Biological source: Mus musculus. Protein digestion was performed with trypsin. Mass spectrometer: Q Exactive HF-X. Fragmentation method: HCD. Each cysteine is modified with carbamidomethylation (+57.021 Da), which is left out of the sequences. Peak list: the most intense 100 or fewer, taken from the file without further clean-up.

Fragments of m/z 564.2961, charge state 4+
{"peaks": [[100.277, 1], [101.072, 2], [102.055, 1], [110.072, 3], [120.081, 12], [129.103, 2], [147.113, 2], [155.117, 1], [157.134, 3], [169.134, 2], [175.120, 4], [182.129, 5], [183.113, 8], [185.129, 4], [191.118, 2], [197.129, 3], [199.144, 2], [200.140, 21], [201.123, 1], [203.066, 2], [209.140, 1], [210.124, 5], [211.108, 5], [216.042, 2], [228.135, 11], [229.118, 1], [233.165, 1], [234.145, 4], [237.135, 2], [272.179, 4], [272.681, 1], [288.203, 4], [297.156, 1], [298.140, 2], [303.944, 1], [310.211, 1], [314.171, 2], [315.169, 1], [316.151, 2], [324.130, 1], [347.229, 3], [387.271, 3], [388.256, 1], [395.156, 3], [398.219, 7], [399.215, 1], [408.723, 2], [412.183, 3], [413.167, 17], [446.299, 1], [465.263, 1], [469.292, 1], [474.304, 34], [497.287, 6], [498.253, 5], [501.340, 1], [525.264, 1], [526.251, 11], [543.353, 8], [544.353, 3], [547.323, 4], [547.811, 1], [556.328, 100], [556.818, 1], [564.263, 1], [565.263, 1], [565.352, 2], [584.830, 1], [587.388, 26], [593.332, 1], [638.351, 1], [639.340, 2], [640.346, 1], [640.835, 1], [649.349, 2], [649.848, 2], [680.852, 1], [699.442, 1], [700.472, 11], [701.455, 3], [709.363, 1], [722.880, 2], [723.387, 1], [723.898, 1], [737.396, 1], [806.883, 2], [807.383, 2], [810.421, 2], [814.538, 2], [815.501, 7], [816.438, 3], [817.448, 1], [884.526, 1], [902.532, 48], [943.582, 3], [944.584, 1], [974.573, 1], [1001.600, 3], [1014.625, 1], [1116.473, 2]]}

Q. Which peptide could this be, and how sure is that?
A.
* FLHVPDTFEGHFQGVPVISK	very strong, 99%

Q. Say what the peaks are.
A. 147.113 y1; 234.145 y2; 347.229 y3; 446.299 y4; 543.353 y5; 272.179 y5(2+); 699.442 y7; 974.573 y9; 584.830 y11(2+); 649.349 y12(2+); 722.880 y13(2+); 398.219 b3; 497.287 b4; 709.363 b6; 810.421 b7; 806.883 b14(2+); 129.103 y1-H2O; 547.811 y10-NH3(2+); 640.835 y12-NH3(2+); 233.165 a2; 469.292 a4; 310.211 int(PVI); 324.130 int(EGH); 101.072 imm. Q; 102.055 imm. E; 110.072 imm. H; 120.081 imm. F; 272.681 y5(2+) 13C; 544.353 y5 13C; 649.848 y12(2+) 13C; 723.387 y13(2+) 13C; 807.383 b14(2+) 13C
Likely also present: LAELTVLLQK, 2+, precursor 564.36. Ions: 185.129 b2; 314.171 b3; 388.256 y3; 501.340 y4; 701.455 y6; 814.538 y7; 943.582 y8; 1014.625 y9